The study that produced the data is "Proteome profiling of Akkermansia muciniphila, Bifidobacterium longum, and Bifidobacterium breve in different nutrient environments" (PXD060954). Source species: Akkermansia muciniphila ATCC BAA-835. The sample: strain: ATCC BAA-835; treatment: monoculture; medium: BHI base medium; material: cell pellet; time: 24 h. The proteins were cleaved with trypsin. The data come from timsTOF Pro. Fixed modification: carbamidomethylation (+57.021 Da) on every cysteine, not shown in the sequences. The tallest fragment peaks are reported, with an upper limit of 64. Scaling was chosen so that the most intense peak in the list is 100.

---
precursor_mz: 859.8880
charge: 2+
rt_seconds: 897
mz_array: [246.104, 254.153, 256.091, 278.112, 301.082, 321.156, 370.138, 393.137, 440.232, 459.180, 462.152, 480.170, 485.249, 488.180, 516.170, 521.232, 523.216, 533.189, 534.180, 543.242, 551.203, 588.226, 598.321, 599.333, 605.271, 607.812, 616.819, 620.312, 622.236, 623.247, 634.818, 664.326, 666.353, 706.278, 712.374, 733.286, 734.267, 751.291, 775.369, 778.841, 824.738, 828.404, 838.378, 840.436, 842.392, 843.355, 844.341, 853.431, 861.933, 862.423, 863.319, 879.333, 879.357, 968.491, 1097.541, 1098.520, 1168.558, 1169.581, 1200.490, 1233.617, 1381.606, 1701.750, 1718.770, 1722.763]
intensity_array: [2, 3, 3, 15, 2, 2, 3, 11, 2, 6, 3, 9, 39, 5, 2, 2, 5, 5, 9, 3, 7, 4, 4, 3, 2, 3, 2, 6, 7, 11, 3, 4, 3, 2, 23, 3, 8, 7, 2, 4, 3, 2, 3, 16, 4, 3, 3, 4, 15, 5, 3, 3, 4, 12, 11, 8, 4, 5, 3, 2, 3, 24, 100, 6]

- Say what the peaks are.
  278.112,b2+
321.156,y2-NH3+
393.137,b3+
480.170,b4+
485.249,y3+
523.216,a5+
533.189,b5-H2O+
534.180,b5-NH3+
551.203,b5+
620.312,y10++
622.236,b6+
712.374,y5+
733.286,b7-H2O+
734.267,b7-NH3+
751.291,b7+
840.436,y6+
879.357,b8+
968.491,y7+
1097.541,y8+
1168.558,y9+
1381.606,b12+
1718.770,p+

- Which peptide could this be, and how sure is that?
  - YNDSAAEQQNIFYR (secure)

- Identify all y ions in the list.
  y3, y5, y6, y7, y8, y9 and y10.

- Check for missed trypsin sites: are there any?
  No, none.

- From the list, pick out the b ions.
  b2, b3, b4, b5, b6, b7, b8 and b12.